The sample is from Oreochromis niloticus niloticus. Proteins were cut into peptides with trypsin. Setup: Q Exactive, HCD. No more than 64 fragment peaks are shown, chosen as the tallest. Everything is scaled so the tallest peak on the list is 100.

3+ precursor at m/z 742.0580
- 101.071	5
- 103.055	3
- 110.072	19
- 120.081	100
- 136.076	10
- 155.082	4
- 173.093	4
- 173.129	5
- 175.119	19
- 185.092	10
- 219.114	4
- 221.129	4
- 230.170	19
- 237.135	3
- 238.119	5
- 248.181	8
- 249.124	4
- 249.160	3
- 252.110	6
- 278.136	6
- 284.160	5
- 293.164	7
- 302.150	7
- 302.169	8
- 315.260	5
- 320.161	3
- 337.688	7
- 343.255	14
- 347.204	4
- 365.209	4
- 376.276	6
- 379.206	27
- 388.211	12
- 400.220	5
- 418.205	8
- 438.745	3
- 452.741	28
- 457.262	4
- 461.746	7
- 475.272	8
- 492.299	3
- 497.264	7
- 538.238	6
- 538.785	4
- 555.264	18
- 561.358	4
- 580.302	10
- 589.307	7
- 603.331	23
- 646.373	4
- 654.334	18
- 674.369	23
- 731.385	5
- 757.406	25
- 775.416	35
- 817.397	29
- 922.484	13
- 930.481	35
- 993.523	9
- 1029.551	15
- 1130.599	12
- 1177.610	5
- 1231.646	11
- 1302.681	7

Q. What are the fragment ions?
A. imm. Q = 101.071, imm. H = 110.072, imm. F = 120.081, imm. Y = 136.076, int(AT-H2O) = 155.082, int(AT) = 173.093, y1 = 175.119, int(FA) = 219.114, int(TF-CO) = 221.129, tag ion = 230.170, int(VH) = 237.135, int(TF) = 249.124, int(HN) = 252.110, y4++ = 278.136, int(TTV-H2O) = 284.160, int(ATF-H2O) = 302.150, int(TTV) = 302.169, int(ATF) = 320.161, y3 = 418.205, b3-H2O = 457.262, b3 = 475.272, y4-NH3 = 538.238, y4 = 555.264, b4 = 603.331, a5 = 646.373, y5 = 654.334, b5 = 674.369, b6-H2O = 757.406, b6 = 775.416, y6 = 817.397, b7 = 922.484, y7 = 930.481, b8 = 993.523, y8 = 1029.551, y9 = 1130.599, b10-H2O = 1177.610, y10 = 1231.646, y11 = 1302.681

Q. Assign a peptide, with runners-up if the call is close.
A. (+229.16)-GSTQATFATTVLYVHNER
Certainty: 99%

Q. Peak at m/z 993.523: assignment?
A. m/z 993.523 is identified as b8, representing the first 8 residues (GSTQATFA), charge 1+.

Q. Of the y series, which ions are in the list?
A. y1, y3, y4, y5, y6, y7, y8, y9, y10 and y11.